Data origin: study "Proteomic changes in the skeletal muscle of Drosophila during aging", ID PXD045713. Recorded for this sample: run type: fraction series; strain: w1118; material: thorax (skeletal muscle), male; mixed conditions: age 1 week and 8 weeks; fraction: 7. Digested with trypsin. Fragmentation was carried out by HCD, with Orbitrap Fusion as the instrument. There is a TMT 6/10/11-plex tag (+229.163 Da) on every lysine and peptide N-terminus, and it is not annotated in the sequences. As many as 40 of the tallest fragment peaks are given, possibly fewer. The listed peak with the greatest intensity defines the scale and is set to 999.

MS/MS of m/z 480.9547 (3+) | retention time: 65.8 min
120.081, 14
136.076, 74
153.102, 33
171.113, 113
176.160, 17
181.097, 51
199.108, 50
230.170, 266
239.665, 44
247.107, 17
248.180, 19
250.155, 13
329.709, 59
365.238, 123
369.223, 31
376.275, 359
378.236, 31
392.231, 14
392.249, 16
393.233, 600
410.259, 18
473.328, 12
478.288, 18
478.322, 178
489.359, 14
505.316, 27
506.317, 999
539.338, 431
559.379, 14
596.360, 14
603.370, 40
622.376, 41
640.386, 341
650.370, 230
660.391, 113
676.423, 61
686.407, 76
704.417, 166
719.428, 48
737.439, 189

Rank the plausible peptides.
YIPTPTYK, 0.99

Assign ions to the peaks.
376.275 [y1]; 539.338 [y2]; 640.386 [y3]; 737.439 [y4]; 369.223 [y4^2]; 393.233 [b1]; 506.317 [b2]; 603.370 [b3]; 704.417 [b4]; 622.376 [y3-H2O]; 719.428 [y4-H2O]; 686.407 [b4-H2O]; 365.238 [a1]; 478.322 [a2]; 676.423 [a4]; 171.113 [int(PT-CO)]; 181.097 [int(PT-H2O)]; 199.108 [int(PT)]; 136.076 [imm(Y)]; 230.170 [whole tag]